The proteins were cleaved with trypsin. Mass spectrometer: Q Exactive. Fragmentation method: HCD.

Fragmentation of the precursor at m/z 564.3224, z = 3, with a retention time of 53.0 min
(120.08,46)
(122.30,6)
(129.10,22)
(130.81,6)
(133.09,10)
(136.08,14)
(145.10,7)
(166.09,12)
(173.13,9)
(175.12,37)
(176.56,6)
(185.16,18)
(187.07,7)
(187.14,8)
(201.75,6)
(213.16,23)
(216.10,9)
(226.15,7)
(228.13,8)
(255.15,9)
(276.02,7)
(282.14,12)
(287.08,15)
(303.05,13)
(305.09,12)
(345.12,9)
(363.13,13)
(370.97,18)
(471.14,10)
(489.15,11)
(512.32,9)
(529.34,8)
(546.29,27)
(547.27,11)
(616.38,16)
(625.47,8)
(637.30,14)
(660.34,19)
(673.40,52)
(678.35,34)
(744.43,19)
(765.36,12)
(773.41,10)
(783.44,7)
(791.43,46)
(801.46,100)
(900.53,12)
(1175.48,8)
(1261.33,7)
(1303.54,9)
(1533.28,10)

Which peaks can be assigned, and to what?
[(136.08, "imm. Y"), (175.12, "y1"), (185.16, "internal IV-CO"), (213.16, "internal IV"), (216.10, "internal SQ"), (226.15, "b2"), (228.13, "internal VGA"), (512.32, "y4-NH3"), (529.34, "y4"), (616.38, "y5"), (660.34, "b6-H2O"), (673.40, "y6"), (678.35, "b6"), (744.43, "y7"), (773.41, "b7-H2O"), (783.44, "y8-H2O"), (791.43, "b7"), (801.46, "y8"), (900.53, "y9")]

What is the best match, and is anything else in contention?
KPTTYSIVGAGSQILR (99%)

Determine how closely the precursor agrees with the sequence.
theoretical_mz=564.3211; error=+2.4 ppm.

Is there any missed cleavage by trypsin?
Zero missed sites.